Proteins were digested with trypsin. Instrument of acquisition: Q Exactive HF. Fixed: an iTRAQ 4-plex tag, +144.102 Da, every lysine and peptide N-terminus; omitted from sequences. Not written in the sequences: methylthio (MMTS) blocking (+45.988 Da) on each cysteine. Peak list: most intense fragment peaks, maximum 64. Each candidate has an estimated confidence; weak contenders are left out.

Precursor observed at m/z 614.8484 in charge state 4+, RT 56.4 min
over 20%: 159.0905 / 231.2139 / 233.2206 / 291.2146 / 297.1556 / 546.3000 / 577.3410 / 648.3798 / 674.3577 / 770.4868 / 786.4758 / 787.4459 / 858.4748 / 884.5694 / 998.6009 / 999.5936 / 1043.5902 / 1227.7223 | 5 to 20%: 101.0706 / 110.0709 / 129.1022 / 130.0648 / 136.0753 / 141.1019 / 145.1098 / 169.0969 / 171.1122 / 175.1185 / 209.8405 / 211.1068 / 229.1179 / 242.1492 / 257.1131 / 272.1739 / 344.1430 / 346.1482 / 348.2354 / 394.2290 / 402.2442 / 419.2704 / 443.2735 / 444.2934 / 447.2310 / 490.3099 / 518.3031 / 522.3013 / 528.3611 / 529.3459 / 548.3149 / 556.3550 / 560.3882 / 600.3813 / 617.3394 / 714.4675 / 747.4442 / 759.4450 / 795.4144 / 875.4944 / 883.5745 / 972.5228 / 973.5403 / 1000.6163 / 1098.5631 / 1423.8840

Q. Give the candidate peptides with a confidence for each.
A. GSTGVAGLANSGLALPAQVASAQK
Confidence: near certain, 99%

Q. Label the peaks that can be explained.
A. imm. Q 101.0706, PA-CO internal 141.1019, whole tag 145.1098, PA internal 169.0969, VA internal 171.1122, AGL internal 242.1492, y1 291.2146, PAQ internal 297.1556, y2-NH3 402.2442, y2 419.2704, b4 447.2310, y3 490.3099, a5 518.3031, y9++ 522.3013, b5 546.3000, y4 577.3410, b6 617.3394, y5 648.3798, b7 674.3577, y6 747.4442, a8 759.4450, b8 787.4459, b9 858.4748, b10 972.5228, y9 1043.5902, b12-H2O 1098.5631, y11 1227.7223